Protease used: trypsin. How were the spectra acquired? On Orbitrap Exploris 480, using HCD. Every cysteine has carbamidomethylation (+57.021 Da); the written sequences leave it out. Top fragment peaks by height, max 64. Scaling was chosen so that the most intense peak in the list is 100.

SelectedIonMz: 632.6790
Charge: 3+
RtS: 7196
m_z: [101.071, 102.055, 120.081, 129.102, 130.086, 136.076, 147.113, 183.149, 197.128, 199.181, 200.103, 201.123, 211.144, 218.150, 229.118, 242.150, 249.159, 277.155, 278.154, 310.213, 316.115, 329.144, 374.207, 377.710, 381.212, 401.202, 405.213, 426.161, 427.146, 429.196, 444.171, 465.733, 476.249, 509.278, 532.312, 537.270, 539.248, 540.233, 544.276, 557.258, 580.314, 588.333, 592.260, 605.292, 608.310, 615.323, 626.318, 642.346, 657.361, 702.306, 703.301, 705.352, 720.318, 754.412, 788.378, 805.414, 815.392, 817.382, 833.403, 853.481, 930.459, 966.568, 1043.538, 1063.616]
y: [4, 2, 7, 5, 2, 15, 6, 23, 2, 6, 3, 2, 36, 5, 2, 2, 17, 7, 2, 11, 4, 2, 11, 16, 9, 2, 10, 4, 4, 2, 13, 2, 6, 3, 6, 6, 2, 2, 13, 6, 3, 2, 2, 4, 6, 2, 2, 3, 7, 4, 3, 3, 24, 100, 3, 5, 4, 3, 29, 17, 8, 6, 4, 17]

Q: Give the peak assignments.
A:
y6 754.412
int IP 211.144
b7 833.403
b6 720.318
int IP-CO 183.149
a2 249.159
y7 853.481
y9 1063.616
y6++ 377.710
immonium Y 136.076
y4 544.276
int QAED 444.171
int PLY 374.207
int PLV 310.213
b3 405.213
y3 381.212
b8 930.459
y5 657.361
b2 277.155
int PLYYA 608.310
y8 966.568
y1 147.113
int PLYY 537.270
y9++ 532.312
b4 476.249
y2 218.150
y1-H2O 129.102
immonium Q 101.071
b9 1043.538
b7-H2O 815.392
b5 605.292
int AED 316.115
b6-H2O 702.306
int QA 200.103
y2-NH3 201.123
int IQ 242.150
int QAE 329.144
int AEDI 429.196
y1-NH3 130.086
int DI 229.118
immonium E 102.055
int VP 197.128

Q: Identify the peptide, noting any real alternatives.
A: YIQAEDIPLVPLYYAK (confidence 99%)